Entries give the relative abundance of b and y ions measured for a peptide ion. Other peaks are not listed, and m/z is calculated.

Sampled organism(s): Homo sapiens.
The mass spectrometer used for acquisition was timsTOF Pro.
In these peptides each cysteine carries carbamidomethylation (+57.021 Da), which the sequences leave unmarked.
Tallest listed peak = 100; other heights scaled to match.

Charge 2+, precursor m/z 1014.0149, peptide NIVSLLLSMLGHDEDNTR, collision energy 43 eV
527.319	34	b5
640.403	67	b6
753.487	100	b7
840.519	51	b8
886.365	37	y7
943.386	20	y8
1056.470	24	y9
1387.627	58	y12
1700.827	66	y15

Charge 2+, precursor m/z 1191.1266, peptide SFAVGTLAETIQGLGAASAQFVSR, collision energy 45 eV
235.108	54	b2
262.151	59	y2
306.145	31	b3
508.288	68	y4
563.282	65	b6
636.346	33	y5
707.383	34	y6
747.404	100	b8
794.416	63	y7
865.453	15	y8
876.446	35	b9
936.490	6	y9
977.494	26	b10
993.511	16	y10
1106.595	5	y11
1163.617	33	y12
1218.636	41	b12
1291.675	33	y13
1388.742	5	b14

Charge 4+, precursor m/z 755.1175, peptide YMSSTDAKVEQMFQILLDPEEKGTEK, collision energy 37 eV
276.155	70	y2
377.203	36	y3
434.225	64	y4
459.232	64	y8(2+)
562.320	12	y5
629.830	73	y11(2+)
820.405	84	y7
823.935	100	y14(2+)
880.405	58	b15(2+)
917.457	60	y8
1032.484	40	y9
1145.568	19	y10
1224.620	34	y21(2+)
1240.551	48	b11
1258.652	52	y11

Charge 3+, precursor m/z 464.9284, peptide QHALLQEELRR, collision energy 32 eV
444.304	73	y3
472.270	56	y7(2+)
528.812	100	y8(2+)
564.330	70	y9(2+)
702.389	36	y5
830.448	39	y6
943.532	51	y7
949.474	7	b8